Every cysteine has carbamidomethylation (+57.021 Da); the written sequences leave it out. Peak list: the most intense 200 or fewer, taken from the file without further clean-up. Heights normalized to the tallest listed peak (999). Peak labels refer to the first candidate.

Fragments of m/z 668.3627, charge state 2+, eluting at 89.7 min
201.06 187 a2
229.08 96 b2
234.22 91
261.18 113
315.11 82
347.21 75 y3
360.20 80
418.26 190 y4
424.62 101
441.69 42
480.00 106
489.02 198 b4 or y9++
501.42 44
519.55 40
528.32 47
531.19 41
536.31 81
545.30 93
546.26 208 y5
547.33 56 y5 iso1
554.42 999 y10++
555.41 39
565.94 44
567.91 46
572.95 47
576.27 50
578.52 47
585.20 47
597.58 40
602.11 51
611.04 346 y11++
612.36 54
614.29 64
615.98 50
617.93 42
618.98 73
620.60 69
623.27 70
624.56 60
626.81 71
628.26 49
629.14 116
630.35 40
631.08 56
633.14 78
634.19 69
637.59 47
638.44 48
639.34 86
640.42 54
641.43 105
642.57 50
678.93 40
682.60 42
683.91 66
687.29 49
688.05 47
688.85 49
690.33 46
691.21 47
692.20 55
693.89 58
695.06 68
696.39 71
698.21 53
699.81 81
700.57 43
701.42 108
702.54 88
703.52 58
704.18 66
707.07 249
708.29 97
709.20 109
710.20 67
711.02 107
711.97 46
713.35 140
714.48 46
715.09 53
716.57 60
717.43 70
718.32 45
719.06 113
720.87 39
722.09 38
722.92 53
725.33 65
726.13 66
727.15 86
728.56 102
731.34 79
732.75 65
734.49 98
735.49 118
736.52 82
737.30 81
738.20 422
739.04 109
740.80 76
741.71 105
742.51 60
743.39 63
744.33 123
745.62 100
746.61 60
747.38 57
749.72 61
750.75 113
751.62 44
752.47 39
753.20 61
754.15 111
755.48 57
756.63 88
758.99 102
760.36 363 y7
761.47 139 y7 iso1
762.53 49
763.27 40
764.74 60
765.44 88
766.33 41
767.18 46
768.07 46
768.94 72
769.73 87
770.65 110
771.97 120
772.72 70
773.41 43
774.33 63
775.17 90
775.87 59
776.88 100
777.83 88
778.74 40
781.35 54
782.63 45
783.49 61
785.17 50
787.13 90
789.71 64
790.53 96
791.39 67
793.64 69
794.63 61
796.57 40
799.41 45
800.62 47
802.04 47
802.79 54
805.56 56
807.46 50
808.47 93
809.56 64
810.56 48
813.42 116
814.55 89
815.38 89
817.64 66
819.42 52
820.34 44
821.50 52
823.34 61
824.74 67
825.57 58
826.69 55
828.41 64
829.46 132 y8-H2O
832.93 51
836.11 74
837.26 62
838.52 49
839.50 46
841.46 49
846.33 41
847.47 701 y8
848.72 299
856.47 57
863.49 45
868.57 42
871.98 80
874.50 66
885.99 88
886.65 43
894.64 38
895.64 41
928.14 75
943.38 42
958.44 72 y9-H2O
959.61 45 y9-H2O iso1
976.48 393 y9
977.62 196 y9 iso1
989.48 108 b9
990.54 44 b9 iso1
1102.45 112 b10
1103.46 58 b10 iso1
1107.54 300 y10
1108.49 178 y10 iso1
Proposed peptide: DIMESTLKALSK, probability 0.99
Mass error: -0.5 ppm
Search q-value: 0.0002
Taxon: Schizosaccharomyces pombe
Measured neutral mass: 1334.711 Da

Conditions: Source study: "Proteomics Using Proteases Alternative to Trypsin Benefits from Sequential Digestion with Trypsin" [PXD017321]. Derived from Schizosaccharomyces pombe OY26. Sample conditions: strain: oy26; material: whole cell lysate; extract: in-gel digest with AspN. Proteolysis: Asp-N. The spectra come from LTQ Orbitrap Elite, and fragmentation was by CID. Low-resolution MS/MS; allow 0.5 m/z on fragment masses.